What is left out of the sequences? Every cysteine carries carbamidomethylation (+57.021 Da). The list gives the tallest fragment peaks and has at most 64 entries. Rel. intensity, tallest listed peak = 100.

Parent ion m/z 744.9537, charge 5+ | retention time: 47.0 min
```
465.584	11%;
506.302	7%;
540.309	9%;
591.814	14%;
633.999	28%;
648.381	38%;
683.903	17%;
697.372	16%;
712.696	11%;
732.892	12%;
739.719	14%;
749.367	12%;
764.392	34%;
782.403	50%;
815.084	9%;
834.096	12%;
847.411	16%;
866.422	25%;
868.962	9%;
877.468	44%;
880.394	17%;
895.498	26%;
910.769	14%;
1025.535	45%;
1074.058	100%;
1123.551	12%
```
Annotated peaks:
b5-17	506.30
y5	540.31
y12-98^2	648.38
y13-98^2	683.90
y12^2	697.37
y13^2	732.89
b8-18	764.39
b8	782.40
b9-18	877.47
b9	895.50
y19-98^2	1025.54
y20-98^2	1074.06
Likeliest peptide: QLPALDGSLMGPES[Phospho]PPAQEEEAPVS[Phospho]PHKKPAPQK (confidence 0.60)
Precursor neutral mass: 3719.732 Da

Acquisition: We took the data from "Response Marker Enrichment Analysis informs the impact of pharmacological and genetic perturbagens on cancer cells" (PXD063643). The sample material stems from Homo sapiens. Sample details: strain: HL-60; material: acute myeloid leukaemia cell line cells; health: acute myeloid leukaemia; extract: phosphopeptide enrichment (TiO2). Protease for the digest: trypsin. Analysis was carried out on Q Exactive.